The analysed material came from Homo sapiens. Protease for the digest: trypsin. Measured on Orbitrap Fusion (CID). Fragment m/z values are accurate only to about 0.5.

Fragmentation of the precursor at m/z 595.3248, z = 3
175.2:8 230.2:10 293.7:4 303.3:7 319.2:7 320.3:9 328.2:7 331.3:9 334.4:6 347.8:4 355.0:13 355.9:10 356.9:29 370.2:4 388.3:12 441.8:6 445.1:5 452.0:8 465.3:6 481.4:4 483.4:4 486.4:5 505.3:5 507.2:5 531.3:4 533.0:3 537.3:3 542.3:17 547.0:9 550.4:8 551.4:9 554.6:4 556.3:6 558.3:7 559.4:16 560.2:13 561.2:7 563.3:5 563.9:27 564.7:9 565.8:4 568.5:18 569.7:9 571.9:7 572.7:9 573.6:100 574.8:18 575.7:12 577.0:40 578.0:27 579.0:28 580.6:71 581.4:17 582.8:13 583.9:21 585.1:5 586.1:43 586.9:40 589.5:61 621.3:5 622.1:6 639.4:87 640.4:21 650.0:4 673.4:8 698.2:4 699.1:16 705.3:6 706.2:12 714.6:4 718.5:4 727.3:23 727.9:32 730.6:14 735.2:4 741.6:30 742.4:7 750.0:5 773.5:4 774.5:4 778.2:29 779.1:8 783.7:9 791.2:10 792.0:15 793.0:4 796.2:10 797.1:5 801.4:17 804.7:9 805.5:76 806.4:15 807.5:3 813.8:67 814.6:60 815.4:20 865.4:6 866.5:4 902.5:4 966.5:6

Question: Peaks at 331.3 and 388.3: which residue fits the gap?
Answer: The spacing of 57.0 matches glycine (G), whose residue mass is 57.0.

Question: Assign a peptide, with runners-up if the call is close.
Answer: (tmt)-TGPTSGATSRPPAAQR
Probability: 0.99
Close rivals: -

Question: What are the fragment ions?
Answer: {"y1": 175.2, "y6^2": 320.3, "b1": 331.3, "b2-18": 370.2, "b2": 388.3, "y8^2": 441.8, "y4": 445.1, "y5": 542.3, "y11^2": 556.3, "b10^2": 573.6, "b4": 586.1, "precursor-18^3": 589.5, "y6": 639.4, "y6+i": 640.4, "b5": 673.4, "y14^2": 699.1, "b13^2": 706.2, "y15^2": 727.3, "b6": 730.6, "b14^2": 741.6, "b7": 801.4, "b15^2": 805.5, "b8": 902.5}